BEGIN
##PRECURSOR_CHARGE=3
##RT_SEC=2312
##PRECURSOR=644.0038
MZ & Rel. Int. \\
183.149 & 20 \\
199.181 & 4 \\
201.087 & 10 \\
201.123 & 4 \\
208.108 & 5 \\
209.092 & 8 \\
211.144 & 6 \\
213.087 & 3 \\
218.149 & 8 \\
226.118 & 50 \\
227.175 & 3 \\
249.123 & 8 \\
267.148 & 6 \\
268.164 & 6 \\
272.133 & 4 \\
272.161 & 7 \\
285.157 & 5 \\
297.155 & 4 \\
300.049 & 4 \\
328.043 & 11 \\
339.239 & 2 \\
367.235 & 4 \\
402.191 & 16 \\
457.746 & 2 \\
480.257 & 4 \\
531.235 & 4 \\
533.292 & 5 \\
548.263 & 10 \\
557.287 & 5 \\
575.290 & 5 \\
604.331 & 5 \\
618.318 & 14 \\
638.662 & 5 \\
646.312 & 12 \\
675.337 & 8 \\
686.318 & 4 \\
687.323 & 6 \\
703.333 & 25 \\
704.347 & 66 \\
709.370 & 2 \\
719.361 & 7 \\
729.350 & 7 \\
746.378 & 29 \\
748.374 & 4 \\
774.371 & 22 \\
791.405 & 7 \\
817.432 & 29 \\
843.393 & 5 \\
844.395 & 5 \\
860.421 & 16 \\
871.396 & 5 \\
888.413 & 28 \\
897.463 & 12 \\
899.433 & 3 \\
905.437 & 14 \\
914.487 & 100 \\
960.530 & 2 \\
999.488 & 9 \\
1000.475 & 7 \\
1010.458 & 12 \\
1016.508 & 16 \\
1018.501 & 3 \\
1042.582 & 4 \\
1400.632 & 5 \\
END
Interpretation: RGMGPFGANKPIGVQMNR
Probability: 99%
Runners-up: none in contention
Elemental formula: C82H136N28O22S2
Explained intensity: 66%
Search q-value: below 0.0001
From protein: Uncharacterized protein (LMXM_31_3010, E9B384)
Position in protein: 8-25
Protein's organism: Leishmania mexicana
Stretches of unproven order: R1-G4, P5-F6, G13-V14, Q15-R18
Fragment ions: 914.49 y8 | 704.35 y6 | 746.38 a8 | 817.43 y7 | 888.41 b9 | 703.33 b7 | 774.37 b8 | 183.15 internal-PI-28 | 402.19 b4 | 860.42 a9 | 1016.51 b10 | 618.32 a6 | 646.31 b6 | 897.46 y8-17 | 548.26 y4 | 999.49 b10-17 | 675.34 a7 | 687.32 y6-17 | 211.14 internal-PI | 268.16 internal-PIG | 285.16 internal-GVQ | 557.29 b11^2+ | 272.13 y2-17 | 1042.58 y9 | 367.24 internal-PIGV | 531.24 y4-17 | 457.75 y8^2+ | 339.24 internal-KPI

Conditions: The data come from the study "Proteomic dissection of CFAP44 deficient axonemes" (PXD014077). Sample origin: Leishmania mexicana MHOM/GT/2001/U1103. Sample conditions: strain: MHOM/GT/2001/U1103 Cas9 T7; material: flagellar skeletons (axonemes) of promastigotes; genotype: parental (Cas9 T7); extract: detergent- and salt-insoluble flagellar skeleton fraction. Proteolysis: trypsin. Precursors were fragmented using HCD; instrument: Q Exactive.